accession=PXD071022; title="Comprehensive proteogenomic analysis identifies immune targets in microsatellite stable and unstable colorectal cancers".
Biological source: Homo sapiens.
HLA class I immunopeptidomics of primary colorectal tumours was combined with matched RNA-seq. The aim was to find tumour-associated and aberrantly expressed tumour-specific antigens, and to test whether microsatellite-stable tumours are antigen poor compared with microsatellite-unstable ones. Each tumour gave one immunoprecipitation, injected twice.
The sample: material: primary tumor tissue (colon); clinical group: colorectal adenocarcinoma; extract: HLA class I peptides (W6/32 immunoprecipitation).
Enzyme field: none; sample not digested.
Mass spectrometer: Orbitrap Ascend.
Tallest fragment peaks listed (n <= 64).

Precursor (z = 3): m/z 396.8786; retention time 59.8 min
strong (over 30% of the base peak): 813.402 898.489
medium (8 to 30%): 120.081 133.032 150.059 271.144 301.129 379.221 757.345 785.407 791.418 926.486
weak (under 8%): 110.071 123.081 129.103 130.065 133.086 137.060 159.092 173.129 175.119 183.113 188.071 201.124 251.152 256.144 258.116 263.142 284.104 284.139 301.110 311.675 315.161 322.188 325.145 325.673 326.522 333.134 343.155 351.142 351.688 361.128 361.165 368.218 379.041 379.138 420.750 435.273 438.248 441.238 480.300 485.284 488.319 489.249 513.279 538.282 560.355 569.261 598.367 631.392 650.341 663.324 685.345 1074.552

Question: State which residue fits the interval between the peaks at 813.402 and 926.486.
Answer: Difference 113.084, in line with leucine or isoleucine (L/I) (residue mass 113.084).

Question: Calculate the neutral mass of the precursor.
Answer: Multiplying (m/z − 1.00728) by 3 gives a neutral mass of 1187.614 Da.

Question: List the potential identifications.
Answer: YHVREQILM (99%)

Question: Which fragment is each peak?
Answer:
* 110.071 = imm. H
* 150.059 = y1
* 263.142 = y2
* 301.129 = b2
* 513.279 = y8 2+
* 538.282 = b4-H2O
* 685.345 = b5
* 785.407 = a6
* 813.402 = b6
* 898.489 = a7
* 926.486 = b7

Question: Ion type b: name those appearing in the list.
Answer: b2, b5, b6 and b7.